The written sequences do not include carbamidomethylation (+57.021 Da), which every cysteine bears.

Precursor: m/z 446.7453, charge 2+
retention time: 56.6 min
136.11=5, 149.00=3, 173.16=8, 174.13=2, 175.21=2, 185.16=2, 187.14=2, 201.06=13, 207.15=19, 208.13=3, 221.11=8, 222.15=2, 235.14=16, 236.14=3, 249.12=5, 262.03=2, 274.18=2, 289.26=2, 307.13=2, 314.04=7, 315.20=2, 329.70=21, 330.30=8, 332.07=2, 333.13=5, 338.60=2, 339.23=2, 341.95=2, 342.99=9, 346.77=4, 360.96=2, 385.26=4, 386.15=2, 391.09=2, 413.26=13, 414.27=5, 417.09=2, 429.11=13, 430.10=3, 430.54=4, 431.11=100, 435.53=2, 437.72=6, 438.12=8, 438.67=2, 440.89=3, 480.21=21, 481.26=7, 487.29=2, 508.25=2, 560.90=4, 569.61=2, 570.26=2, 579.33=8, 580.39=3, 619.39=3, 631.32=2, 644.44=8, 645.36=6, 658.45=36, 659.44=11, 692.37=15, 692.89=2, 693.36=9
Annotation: 480.21 = y4, 692.37 = y6, 201.06 = b2, 413.26 = b4, 579.33 = y5, 173.16 = a2, 314.04 = b3, 481.26 = y4 13C, 333.13 = y3, 414.27 = b4 13C, 385.26 = a4, 580.39 = y5 13C, 262.03 = y2, 631.32 = b6
Putative peptide: AELVFASR
P(correct): 0.99
Mods: none
Chemical formula: C40H65N11O12
Precursor error: -6.0 ppm
Share of listed intensity explained: 24%
Cleavages seen: 5 of 7
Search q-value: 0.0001
Precursor neutral mass: 891.476 Da
Stretches of unproven order: A1-E2, S7-R8

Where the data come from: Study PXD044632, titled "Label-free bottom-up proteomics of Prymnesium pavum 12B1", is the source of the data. The origin of the sample is Prymnesium parvum. The protein sample was treated with trypsin for digestion. Tandem mass spectra were obtained on Orbitrap Fusion by means of CID fragmentation. The fragment scans are low resolution (about ±0.5 m/z).